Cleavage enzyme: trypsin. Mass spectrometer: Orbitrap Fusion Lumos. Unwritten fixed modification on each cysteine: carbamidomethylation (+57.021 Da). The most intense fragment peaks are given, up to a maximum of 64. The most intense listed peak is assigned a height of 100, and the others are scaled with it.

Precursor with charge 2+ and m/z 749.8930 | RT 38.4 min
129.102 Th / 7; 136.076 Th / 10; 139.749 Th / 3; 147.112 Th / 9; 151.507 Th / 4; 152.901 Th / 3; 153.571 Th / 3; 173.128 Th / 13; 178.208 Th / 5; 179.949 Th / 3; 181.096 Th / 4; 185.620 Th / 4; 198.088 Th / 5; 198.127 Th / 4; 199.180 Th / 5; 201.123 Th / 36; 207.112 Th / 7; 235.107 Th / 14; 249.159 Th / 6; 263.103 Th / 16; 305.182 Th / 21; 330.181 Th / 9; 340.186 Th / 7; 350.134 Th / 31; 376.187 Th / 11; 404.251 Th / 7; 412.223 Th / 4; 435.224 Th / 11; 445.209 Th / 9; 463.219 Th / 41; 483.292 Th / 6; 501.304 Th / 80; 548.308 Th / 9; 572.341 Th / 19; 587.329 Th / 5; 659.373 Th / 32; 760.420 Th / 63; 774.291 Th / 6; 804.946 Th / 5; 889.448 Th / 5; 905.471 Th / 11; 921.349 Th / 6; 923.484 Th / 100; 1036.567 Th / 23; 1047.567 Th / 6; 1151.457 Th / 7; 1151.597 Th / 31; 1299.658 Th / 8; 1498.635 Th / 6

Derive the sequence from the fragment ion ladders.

The 2+ precursor ion, m/z 749.8930, has neutral mass 1497.771 Da.

y ladder from the C-terminus, baseline water + proton = 19.018:
y1 147.112: +128.094 = K
y3 305.182: +158.070 = a gap (could be A + S, or G + T, in either order)
y4 404.251: +99.069 = V
y5 501.304: +97.053 = P
y6 572.341: +71.037 = A
y7 659.373: +87.032 = S
y8 760.420: +101.047 = T
y9 923.484: +163.064 = Y
y10 1036.567: +113.083 = L/I
y11 1151.597: +115.030 = D
Interval from the last y ion to the full peptide (MH+): 347.18 = a gap (residues unknown)

b ions, from the N-terminus, starting at a proton (1.007):
b2 201.123: +200.116 = a gap (could be L/I + S, or T + V, in either order)
b4 463.219: +262.096 = a gap (could be D + F, or M + M, in either order)

The complement of y 1151.597 lies 147.07 from b 201.123: F

The steps fix [200.116]FDLYTSAPV[158.070]K, where a mass stands for residues that they leave open. L is written for L/I.

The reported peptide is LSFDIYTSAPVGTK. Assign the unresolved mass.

Gap 200.116 -> LS (200.116)
Gap 158.070 -> GT (158.069)
Its calculated mass is 1497.772 Da, and the precursor gives 1497.771.

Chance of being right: 99%
Fragment ions:
- 147.112: y1
- 305.182: y3
- 404.251: y4
- 501.304: y5
- 572.341: y6
- 659.373: y7
- 760.420: y8
- 923.484: y9
- 1036.567: y10
- 1151.597: y11
- 201.123: b2
- 463.219: b4
- 129.102: y1-H2O
- 483.292: y5-H2O
- 905.471: y9-H2O
- 330.181: b3-H2O
- 445.209: b4-H2O
- 173.128: a2
- 435.224: a4
- 207.112: internal-SF-CO
- 235.107: internal-SF
- 263.103: internal-FD
- 350.134: internal-SFD
- 376.187: internal-FDI
- 136.076: imm(Y)